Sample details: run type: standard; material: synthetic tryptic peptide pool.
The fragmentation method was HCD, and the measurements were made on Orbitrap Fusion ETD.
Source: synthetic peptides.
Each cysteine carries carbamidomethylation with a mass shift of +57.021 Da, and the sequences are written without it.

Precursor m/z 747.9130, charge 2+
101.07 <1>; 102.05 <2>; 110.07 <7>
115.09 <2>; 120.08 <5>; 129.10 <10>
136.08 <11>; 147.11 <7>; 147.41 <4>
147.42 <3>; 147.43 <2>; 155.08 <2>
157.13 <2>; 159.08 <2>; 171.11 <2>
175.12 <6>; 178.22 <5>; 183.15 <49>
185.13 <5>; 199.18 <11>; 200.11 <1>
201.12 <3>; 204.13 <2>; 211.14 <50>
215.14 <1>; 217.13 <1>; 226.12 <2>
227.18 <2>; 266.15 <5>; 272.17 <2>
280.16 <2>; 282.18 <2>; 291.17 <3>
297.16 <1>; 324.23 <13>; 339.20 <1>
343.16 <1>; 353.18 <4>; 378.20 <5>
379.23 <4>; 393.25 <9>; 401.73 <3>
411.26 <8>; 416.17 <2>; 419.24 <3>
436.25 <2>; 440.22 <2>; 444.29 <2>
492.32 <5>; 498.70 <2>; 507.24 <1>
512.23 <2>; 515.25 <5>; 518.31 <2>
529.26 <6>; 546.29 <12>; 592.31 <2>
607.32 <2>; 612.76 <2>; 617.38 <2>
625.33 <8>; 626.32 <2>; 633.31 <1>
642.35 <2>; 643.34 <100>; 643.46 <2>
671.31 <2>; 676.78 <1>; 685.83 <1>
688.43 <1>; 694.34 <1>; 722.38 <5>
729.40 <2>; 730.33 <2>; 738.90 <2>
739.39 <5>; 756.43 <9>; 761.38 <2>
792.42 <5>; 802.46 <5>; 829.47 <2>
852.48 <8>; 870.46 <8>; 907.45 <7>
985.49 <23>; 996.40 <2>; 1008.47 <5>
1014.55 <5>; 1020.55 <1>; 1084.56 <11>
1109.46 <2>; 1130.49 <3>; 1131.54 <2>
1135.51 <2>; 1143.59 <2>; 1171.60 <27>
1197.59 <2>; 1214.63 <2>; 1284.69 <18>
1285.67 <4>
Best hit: PIISVDNLPPASSGK [confident]
Elemental formula: C66H111N17O22
Error: +1.7 ppm
Intensity explained: 72%
Bonds covered: 12 of 14
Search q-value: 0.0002
Order taken from the database: P1-I2, P10-A11
Marked peaks:
| m/z | ion |
|---|---|
| 129.10 | y1-H2O |
| 147.11 | y1 |
| 159.08 | int(AS) |
| 183.15 | a2 |
| 199.18 | int(II-CO) |
| 201.12 | int(IS) |
| 204.13 | y2 |
| 211.14 | b2 |
| 227.18 | int(II) |
| 266.15 | int(PPA) |
| 291.17 | y3 |
| 324.23 | b3 |
| 343.16 | int(DNL) |
| 353.18 | int(PPAS) |
| 378.20 | y4 |
| 379.23 | int(LPPA) |
| 393.25 | b4-H2O |
| 411.26 | b4 |
| 416.17 | int(SVDN) |
| 440.22 | int(DNLP) |
| 492.32 | b5-H2O |
| 529.26 | y6-NH3 |
| 546.29 | y6 |
| 626.32 | y7-NH3 |
| 643.34 | y7 |
| 722.38 | b7-NH3 |
| 738.90 | prec-H2O²⁺ |
| 739.39 | b7 |
| 756.43 | y8 |
| 852.48 | b8 |
| 870.46 | y9 |
| 985.49 | y10 |
| 1084.56 | y11 |
| 1171.60 | y12 |
| 1284.69 | y13 |
| 1285.67 | y13 isotope |